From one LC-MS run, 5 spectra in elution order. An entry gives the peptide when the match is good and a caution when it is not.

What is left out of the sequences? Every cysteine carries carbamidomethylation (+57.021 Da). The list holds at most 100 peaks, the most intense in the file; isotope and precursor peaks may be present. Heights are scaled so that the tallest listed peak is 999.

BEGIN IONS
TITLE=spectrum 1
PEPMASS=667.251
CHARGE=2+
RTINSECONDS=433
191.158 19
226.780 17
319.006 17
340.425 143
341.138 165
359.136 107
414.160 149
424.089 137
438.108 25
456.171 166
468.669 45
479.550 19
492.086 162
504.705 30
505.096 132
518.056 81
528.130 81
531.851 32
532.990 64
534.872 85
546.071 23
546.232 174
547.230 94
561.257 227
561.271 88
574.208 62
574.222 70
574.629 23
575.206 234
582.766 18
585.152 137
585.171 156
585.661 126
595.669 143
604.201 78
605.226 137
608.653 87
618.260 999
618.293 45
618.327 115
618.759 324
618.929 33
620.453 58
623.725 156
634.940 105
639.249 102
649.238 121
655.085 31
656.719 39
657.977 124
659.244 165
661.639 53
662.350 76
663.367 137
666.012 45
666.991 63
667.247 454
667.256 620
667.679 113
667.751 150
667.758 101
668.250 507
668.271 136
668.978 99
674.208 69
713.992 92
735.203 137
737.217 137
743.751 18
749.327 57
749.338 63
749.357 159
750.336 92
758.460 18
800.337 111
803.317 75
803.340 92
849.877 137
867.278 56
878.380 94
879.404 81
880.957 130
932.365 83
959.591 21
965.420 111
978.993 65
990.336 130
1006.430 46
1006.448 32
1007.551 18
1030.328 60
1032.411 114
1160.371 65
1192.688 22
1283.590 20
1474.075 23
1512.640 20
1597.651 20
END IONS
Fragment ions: 618.260 = parent-H3PO4++, 667.247 = parent++, 618.759 = parent-H3PO4++ isotope, 561.257 = y5+, 546.232 = y11-H3PO4++, 623.725 = y12++, 667.751 = parent++ isotope, 585.152 = b6+, 965.420 = y9+, 878.380 = y8+, 932.365 = b11-H3PO4+, 803.317 = b10-H3PO4+, 749.338 = y7+, 574.208 = b7-H3PO4+, 1030.328 = b11+
Potential peptides: {"SGS(ph)GSESTGAEER": 0.75, "SGSGS(ph)ESTGAEER": 0.10, "S(ph)GSGSESTGAEER": 0.10}
Precursor neutral mass: 1332.487 Da

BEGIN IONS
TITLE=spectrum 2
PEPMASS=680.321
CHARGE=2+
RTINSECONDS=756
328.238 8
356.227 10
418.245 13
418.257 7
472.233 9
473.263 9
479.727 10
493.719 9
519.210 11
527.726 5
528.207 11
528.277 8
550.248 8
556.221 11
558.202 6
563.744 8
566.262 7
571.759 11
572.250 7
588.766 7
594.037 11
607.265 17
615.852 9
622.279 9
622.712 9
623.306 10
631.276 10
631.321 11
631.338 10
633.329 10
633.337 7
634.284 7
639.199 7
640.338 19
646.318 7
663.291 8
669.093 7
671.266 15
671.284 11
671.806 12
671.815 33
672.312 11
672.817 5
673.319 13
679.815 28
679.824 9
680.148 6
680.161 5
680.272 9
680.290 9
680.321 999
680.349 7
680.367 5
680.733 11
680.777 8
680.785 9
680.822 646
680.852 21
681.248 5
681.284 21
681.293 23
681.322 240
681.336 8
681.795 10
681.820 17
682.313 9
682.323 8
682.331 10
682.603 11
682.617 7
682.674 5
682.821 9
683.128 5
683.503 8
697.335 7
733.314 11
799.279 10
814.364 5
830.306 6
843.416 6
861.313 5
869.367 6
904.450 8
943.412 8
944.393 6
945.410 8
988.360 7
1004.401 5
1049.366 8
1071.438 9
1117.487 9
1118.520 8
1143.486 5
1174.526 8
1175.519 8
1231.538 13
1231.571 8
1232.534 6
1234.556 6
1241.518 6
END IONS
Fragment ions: 680.321 = parent++, 607.265 = b11++, 1231.538 = y11+, 671.806 = parent-NH3++, 672.312 = parent-NH3++ isotope, 631.338 = parent-H3PO4++, 356.227 = b4+, 1071.438 = b9+, 1117.487 = y9+, 1175.519 = y10+ isotope, 1174.526 = y10+, 550.248 = y9-H2O++, 528.277 = y5-H2O+, 1232.534 = y11+ isotope, 814.364 = b7+, 1004.401 = y8+, 527.726 = b9-NH3++, 672.817 = parent-NH3++ 2nd isotope
Potential peptides: {"KGGLY(ph)SQEQAAK": 0.95}
Precursor neutral mass: 1358.627 Da
Residues the ladder does not order: Y5-Q7, E8-Q9

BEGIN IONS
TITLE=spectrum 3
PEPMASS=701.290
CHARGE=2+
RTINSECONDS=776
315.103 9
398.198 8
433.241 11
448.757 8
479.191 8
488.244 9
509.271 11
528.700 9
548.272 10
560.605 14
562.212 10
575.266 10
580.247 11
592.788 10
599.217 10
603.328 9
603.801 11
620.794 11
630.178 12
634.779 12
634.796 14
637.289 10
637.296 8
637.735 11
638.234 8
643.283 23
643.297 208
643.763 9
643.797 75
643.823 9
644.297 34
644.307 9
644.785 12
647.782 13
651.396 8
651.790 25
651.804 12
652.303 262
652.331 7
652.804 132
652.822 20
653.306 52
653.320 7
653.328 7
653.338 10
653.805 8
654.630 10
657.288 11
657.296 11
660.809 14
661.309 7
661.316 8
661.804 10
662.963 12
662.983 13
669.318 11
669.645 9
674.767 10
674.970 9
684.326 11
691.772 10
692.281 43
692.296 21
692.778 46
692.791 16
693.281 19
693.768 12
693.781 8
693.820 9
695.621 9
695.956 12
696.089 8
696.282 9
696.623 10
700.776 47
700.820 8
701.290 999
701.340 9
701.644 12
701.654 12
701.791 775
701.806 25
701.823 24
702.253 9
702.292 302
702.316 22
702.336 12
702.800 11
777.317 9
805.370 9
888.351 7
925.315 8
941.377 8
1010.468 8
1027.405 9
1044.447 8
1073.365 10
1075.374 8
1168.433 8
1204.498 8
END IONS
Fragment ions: 701.290 = parent++, 652.303 = parent-H3PO4++, 652.804 = parent-H3PO4++ isotope, 653.306 = parent-H3PO4++ 2nd isotope, 692.778 = parent-NH3++, 692.281 = parent-H2O++, 693.281 = parent-NH3++ isotope, 433.241 = y4+, 1073.365 = y8+, 777.317 = y6+, 479.191 = b4-NH3+, 693.781 = parent-NH3++ 2nd isotope, 888.351 = y7-H2O+
Potential peptides: {"KLSS(ph)ETY(ph)SQAK": 0.90, "KLS(ph)SETY(ph)SQAK": 0.05}
Precursor neutral mass: 1400.565 Da
Residues the ladder does not order: K1-S3, S4-E5, T6-Y7, S8-K11

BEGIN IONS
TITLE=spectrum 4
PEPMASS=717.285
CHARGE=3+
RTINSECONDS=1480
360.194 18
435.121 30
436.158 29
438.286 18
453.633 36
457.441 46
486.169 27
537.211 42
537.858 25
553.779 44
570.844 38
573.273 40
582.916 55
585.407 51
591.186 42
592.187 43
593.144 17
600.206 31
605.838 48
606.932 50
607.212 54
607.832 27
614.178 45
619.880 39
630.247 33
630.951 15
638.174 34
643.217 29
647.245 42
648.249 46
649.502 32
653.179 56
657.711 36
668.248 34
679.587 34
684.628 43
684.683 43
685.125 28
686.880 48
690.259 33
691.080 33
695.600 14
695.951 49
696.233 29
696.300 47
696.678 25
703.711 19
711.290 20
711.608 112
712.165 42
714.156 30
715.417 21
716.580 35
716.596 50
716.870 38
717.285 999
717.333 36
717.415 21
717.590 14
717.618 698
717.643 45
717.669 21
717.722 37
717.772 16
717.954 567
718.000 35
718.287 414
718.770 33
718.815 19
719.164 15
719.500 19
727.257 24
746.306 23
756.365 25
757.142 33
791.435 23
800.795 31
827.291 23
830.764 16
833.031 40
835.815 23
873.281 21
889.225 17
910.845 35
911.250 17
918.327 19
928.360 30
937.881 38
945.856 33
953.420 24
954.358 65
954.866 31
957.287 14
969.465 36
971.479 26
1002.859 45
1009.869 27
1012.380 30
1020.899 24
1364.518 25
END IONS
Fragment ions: 717.285 = parent+++, 711.608 = parent-NH3+++, 954.358 = y14++, 695.951 = parent-CH4SO+++, 553.779 = y9++, 684.628 = parent-H3PO4+++, 591.186 = b8++, 969.465 = y8+, 679.587 = y15+++, 945.856 = y14-NH3++, 600.206 = b4+, 954.866 = y14++ isotope, 486.169 = b3+, 1009.869 = y15-H2O++, 756.365 = y6+, 827.291 = b12-NH3++, 791.435 = y7-CH4SO+, 835.815 = b12++, 711.290 = parent-H2O+++
Potential peptides: {"LEY(ph)NY(ph)NSHNVYIM(ox)ADK": 0.85}
Precursor neutral mass: 2148.833 Da
Residues the ladder does not order: Y5-S7, N9-V10, Y11-I12, M13-K16

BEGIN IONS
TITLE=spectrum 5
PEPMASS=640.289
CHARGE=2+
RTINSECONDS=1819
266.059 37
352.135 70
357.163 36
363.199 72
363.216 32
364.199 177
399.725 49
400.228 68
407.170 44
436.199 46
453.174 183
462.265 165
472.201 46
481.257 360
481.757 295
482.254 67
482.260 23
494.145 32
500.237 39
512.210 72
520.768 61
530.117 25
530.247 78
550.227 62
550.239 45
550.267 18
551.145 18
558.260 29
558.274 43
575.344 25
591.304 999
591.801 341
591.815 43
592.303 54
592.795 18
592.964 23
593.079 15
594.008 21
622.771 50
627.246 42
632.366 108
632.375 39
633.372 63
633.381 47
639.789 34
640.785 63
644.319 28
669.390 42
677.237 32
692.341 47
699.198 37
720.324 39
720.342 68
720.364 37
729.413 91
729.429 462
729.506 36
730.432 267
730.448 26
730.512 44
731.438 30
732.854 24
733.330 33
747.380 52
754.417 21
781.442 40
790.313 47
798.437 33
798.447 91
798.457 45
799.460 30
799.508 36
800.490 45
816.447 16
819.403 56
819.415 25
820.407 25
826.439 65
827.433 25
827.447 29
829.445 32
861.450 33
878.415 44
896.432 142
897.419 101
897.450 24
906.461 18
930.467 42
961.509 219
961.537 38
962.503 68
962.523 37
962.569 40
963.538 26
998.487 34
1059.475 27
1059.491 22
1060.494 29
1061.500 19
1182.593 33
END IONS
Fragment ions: 591.304 = parent-H3PO4++, 729.429 = y7+, 481.257 = y9-H3PO4++, 591.801 = parent-H3PO4++ isotope, 481.757 = y9-H3PO4++ isotope, 730.432 = y7+ isotope, 961.509 = y9-H3PO4+, 453.174 = b4-H3PO4+, 462.265 = y4+, 896.432 = y8+, 798.447 = y8-H3PO4+, 530.247 = y9++, 363.199 = y3+, 720.342 = b7-H3PO4+, 550.227 = b5-H3PO4+, 819.403 = b8-H3PO4+, 592.303 = parent-H3PO4++ 2nd isotope, 399.725 = y8-H3PO4++, 878.415 = y8-H2O+, 632.375 = y6+, 731.438 = y7+ 2nd isotope, 1060.494 = y9+ isotope, 820.407 = b8-H3PO4+ isotope, 575.344 = y5+, 482.260 = y9-H3PO4++ 2nd isotope, 1059.491 = y9+, 1061.500 = y9+ 2nd isotope, 551.145 = b4+
Potential peptides: {"GYYS(ph)PGIVSTR": 0.99}
Precursor neutral mass: 1278.563 Da
Residues the ladder does not order: G1-Y2, S9-R11

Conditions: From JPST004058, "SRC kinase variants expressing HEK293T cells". The analysed material came from Homo sapiens. HEK293T cells expressing GFP-fused SRC kinase domain variants were compared with GFP-only control cells. Phosphopeptides were enriched and analysed by phosphoproteomics to study the effects of the variants. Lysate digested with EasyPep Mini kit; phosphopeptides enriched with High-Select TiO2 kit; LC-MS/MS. Enzyme used for proteolysis: trypsin.